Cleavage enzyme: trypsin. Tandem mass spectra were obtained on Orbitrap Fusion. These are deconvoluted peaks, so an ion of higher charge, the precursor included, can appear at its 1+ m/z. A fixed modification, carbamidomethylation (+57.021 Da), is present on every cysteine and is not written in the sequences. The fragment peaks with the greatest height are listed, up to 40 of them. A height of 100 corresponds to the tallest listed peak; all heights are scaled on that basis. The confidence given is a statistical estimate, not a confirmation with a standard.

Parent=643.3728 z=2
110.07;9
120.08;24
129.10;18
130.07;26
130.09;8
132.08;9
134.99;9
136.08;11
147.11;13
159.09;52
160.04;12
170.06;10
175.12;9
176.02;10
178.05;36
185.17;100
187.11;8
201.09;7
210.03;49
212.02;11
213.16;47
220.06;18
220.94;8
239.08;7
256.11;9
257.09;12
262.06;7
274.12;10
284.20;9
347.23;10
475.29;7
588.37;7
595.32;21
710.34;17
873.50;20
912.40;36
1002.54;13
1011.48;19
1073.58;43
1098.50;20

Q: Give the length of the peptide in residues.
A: A total of 12 residues.

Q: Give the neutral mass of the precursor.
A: That works out to 1284.731 Da: (m/z − 1.00728) × 2.

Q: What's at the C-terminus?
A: Lysine, symbol K.

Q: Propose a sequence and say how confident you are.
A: VIAEGEVLQLSK (99%)

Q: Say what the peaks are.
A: 147.11 y1 | 347.23 y3 | 475.29 y4 | 588.37 y5 | 873.50 y8 | 1002.54 y9 | 1073.58 y10 | 213.16 b2 | 284.20 b3 | 129.10 y1-H2O | 130.09 y1-NH3 | 185.17 a2

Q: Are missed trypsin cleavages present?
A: No, none.

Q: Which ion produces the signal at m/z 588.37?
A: m/z 588.37 = y5; the last 5 residues (LQLSK), charge 1+.